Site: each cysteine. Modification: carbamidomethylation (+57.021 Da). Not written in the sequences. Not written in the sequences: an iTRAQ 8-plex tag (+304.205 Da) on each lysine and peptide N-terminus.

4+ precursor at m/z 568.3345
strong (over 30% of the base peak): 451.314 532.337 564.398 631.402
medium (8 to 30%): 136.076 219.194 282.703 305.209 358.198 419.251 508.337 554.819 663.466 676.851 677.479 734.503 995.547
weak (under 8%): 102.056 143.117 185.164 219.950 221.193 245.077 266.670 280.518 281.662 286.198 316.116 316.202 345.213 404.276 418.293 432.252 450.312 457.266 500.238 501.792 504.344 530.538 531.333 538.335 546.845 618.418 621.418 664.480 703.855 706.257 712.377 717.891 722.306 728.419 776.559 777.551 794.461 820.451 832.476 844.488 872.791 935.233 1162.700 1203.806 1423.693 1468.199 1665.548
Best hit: NIVYSNIDEAIAVLK
Match confidence: 99%
Runners-up: none close
Molecular formula: C89[13C]14H172N24[15N]2O30
Monoisotopic mass: 2269.3143 Da
Intensity explained: 63%
Bond coverage: 10 of 14
Fragment ions:
y1 451.314
y2 564.398
b2 532.337
b3 631.402
b1 419.251
y4 734.503
Imm-Y 136.076
y3 663.466
y2^2 282.703
intact tag 305.209
b6 995.547
y12^2 820.451
b4 794.461
y8 1162.700
a2 504.344
int(DE) 245.077

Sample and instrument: The specimen is from Phaeodactylum tricornutum. Experimental condition: material: cells. The protein sample was treated with trypsin for digestion. The peptides were measured on LTQ Orbitrap Velos.